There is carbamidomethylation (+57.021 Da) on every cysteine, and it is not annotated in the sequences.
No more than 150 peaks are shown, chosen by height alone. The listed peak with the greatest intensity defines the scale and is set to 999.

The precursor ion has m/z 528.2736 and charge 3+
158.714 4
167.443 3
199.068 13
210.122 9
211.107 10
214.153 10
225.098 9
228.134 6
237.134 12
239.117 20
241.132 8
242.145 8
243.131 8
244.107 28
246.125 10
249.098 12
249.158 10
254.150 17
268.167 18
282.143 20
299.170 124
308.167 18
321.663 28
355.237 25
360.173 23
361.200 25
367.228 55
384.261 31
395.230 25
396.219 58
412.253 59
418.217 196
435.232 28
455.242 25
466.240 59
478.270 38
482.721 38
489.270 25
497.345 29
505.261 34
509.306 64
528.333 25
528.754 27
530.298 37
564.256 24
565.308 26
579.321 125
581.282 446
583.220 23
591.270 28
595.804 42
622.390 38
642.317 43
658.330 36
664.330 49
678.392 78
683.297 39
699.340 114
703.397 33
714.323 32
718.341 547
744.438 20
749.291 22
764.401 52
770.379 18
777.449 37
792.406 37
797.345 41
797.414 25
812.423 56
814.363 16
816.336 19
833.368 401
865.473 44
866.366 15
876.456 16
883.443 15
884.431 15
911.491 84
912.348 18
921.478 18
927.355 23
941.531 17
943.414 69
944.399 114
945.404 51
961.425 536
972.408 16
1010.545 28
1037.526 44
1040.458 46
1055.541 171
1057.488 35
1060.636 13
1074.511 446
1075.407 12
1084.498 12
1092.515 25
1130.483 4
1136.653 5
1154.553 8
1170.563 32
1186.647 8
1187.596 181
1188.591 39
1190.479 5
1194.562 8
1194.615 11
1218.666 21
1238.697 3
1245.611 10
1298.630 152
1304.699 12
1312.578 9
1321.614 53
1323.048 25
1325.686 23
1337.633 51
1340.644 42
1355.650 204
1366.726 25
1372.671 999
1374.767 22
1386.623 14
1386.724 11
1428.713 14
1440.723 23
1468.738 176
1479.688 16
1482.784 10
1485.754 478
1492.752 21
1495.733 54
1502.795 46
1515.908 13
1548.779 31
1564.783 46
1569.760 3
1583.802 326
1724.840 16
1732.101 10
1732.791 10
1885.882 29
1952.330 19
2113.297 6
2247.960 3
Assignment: PLGQLLQDHYGWR [99%]
Mods: none | Molecular formula: C73H107N21O19 | Precursor error: -3.9 ppm | Share of listed intensity explained: 63% | Cleavages seen: 11 of 12 | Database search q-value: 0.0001 | Source protein: Monocarboxylate transporter 4 (Slc16a3, P57787) | Location: 165-177 | Species: Mus musculus | Measured neutral mass: 1581.799 Da | Peptide ends: one end was not made by the enzyme
Assigned peaks: 244.107: internal GW, 268.167: b3, 299.170: internal LGQ, 361.200: y2, 396.219: b4, 412.253: internal LGQL, 418.217: y3, 509.306: b5, 564.256: y4-NH3, 581.282: y4, 622.390: b6, 658.330: y10²⁺, 718.341: y5, 816.336: y6-NH3, 833.368: y6, 865.473: b8, 943.414: y7-H2O, 944.399: y7-NH3, 945.404: y7-NH3 iso1, 961.425: y7, 1057.488: y8-NH3, 1074.511: y8, 1170.563: y9-NH3, 1187.596: y9, 1188.591: y9 iso1, 1298.630: y10-NH3, 1355.650: y11-NH3, 1372.671: y11, 1468.738: y12-NH3, 1485.754: y12

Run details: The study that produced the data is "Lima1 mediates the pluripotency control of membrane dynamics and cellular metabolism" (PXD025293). The specimen is from Mus musculus. The study examines the role of Lima1 in mouse embryos and pluripotent stem cells, including its control by the naive pluripotency circuit and its function in membrane blebbing and mitochondrial energetics. This proteomics dataset identifies potential Lima1 interactors by proximity-dependent biotinylation followed by enrichment of biotinylated peptides. Sample details: treatment: proximity-dependent biotinylation of Lima1 interactors; extract: anti-biotin antibody enrichment of biotinylated peptides. Protease: trypsin. Instrument used: timsTOF Pro. Charge deconvolution was applied to those fragments whose charge was readable.